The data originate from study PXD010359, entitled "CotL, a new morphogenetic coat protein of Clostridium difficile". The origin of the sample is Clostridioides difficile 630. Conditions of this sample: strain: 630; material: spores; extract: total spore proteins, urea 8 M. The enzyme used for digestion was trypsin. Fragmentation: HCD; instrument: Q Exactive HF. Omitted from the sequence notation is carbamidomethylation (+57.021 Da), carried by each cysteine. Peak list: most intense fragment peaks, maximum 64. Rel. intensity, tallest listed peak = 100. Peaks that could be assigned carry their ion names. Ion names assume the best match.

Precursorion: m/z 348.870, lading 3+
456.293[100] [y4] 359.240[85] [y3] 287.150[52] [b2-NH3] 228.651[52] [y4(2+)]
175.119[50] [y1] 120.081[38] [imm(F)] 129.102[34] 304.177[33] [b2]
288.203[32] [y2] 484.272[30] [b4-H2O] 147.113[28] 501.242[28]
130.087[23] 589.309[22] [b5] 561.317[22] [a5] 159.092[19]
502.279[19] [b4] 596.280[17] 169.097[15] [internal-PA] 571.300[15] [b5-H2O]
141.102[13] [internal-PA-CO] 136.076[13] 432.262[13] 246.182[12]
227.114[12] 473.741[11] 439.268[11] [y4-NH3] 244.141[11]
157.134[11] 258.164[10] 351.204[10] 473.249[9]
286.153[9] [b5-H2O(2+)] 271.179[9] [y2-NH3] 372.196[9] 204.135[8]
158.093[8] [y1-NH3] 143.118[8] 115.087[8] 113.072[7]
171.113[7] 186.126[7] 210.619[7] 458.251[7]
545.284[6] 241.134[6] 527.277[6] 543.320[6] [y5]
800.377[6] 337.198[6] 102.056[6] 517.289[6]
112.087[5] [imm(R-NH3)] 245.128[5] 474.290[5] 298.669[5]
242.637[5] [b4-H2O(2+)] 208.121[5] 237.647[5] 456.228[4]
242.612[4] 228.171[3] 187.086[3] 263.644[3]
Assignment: FRPTSPALR
How sure: almost certain
Also possible: -
Modifications: none
Formula: C47H77N15O12
Matched intensity: 60%
Bonds covered: 6 of 8
From protein: Large ribosomal subunit protein uL2 (rplB, Q18CG3)
Species: Clostridioides difficile
Measured neutral mass: 1043.588 Da
Order taken from the database: F1-R2, P3-T4